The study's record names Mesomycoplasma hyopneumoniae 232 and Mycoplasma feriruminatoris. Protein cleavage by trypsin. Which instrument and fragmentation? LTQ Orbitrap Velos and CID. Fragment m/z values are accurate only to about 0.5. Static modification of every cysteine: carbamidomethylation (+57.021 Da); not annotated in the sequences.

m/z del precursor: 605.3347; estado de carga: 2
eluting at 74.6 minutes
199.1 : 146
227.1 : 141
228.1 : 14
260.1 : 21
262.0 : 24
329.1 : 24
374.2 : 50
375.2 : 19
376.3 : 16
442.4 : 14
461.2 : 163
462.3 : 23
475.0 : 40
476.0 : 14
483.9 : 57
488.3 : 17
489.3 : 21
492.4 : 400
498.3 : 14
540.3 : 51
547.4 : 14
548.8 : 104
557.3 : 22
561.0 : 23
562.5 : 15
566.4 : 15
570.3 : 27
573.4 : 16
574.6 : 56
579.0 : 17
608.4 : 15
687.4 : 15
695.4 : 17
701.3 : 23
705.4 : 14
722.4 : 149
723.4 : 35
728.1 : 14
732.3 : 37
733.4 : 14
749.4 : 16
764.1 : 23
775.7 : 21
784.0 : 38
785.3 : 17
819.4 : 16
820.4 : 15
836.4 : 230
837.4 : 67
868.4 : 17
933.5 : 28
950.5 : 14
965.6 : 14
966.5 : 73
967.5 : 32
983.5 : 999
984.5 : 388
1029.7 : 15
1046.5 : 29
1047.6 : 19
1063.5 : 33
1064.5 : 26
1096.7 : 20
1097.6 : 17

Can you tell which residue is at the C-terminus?
Lysine, symbol K.

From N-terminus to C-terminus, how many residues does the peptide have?
Residue count: 10.

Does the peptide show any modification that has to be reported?
Nope.

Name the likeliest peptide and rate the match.
  IIFNNFSNIK, high, 99%

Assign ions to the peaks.
199.1 is a2; 227.1 is b2; 260.1 is y2; 461.2 is y4; 462.3 is y4 isotope; 492.4 is y8^2+; 548.8 is y9^2+; 722.4 is y6; 723.4 is y6 isotope; 732.3 is b6-17; 733.4 is b6-17 isotope; 749.4 is b6; 836.4 is y7 or b7; 933.5 is b8-17; 966.5 is y8-17; 967.5 is y8-17 isotope; 983.5 is y8; 984.5 is y8 isotope; 1046.5 is b9-17; 1047.6 is b9-17 isotope; 1063.5 is b9; 1064.5 is b9 isotope

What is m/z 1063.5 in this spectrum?
m/z 1063.5 corresponds to b9, i.e. the first 9 residues (IIFNNFSNI), charge 1+.

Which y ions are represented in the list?
y2, y4, y6, y8 and y9.

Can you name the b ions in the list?
b2, b6 and b9.

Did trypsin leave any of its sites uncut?
No missed sites.